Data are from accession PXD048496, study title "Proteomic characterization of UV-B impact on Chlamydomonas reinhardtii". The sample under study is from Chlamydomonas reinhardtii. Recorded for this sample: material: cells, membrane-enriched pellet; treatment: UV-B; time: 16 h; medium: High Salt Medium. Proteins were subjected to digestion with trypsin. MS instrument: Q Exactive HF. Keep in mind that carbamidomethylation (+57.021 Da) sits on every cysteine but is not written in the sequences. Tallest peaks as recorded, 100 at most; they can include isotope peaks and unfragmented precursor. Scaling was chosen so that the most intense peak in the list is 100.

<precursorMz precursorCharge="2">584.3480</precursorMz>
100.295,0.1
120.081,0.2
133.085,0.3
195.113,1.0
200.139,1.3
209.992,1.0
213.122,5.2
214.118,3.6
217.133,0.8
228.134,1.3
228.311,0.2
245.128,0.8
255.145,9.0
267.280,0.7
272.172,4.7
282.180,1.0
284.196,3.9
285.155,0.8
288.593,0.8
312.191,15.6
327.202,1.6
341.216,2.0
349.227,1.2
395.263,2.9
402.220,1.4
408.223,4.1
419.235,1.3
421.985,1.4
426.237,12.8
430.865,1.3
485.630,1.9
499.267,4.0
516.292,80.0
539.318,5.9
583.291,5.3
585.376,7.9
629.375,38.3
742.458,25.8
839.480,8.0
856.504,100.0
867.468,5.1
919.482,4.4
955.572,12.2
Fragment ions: 120.081 (immonium F); 195.113 (b2-H2O); 200.139 (internal NL-CO); 213.122 (b2); 214.118 (internal VN); 217.133 (internal PF-CO); 228.134 (internal NL); 245.128 (internal PF); 255.145 (y2-NH3); 272.172 (y2); 284.196 (a3); 285.155 (internal AVN); 312.191 (b3); 327.202 (internal VNL); 341.216 (internal NLI); 408.223 (b4-H2O); 419.235 (y3); 426.237 (b4); 499.267 (y4-NH3); 516.292 (y4); 539.318 (b5); 629.375 (y5); 742.458 (y6); 839.480 (y7-NH3); 856.504 (y7); 955.572 (y8)
Match: [Formyl]-LAVNLIPFPR (confidence 0.90)
Chemical formula: C56H90N14O13; Calculated mass: 1166.6812 Da; Precursor mass error: +0.2 ppm; Matched intensity: 90%; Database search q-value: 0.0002; Measured neutral mass: 1166.681 Da; Order not shown by the fragments: L1-A2, P9-R10